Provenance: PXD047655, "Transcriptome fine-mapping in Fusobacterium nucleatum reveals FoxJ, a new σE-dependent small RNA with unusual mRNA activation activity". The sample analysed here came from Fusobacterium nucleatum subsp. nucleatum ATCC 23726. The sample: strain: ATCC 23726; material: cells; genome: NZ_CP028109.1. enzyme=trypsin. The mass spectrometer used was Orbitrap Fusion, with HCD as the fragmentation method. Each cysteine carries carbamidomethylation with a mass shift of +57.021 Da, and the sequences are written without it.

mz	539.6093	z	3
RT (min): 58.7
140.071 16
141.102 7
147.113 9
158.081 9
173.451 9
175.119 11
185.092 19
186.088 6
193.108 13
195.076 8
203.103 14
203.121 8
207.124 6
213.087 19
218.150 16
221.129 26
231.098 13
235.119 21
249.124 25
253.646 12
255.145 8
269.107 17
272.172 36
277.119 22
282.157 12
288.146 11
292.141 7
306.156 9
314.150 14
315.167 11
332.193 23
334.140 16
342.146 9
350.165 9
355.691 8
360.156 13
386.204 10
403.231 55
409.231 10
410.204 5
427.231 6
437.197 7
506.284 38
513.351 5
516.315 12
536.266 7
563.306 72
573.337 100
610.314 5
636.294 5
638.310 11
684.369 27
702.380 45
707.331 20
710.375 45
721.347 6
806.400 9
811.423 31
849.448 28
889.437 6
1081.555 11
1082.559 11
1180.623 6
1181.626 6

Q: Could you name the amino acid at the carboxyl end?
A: Arginine (R)

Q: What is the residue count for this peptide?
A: Residues: 16.

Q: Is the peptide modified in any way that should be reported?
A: Negative.

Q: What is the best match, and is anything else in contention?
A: APHMVGGGVTFGPHPR 0.99

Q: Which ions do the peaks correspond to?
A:
563.31	y5
710.38	y6
506.28	y4
272.17	y2
811.42	y7
707.33	b8
282.16	y5^2
253.65	y4^2
175.12	y1
315.17	GGVT internal
288.15	b3-H2O
1082.56	y11+i
1081.56	y11
409.23	y3
306.16	b3
806.40	b9
355.69	y6^2
255.15	y2-NH3
292.14	GPH internal
437.20	b4
536.27	b5
141.10	a2
889.44	b10-H2O
1181.63	y12+i
1180.62	y12
Probably co-isolated: ETFEGIANAK [z=2] - y1 147.11, y2 218.15, b2 231.10, y3 332.19, y4 403.23, y5 516.32, y6 573.34, y7 702.38, y8 849.45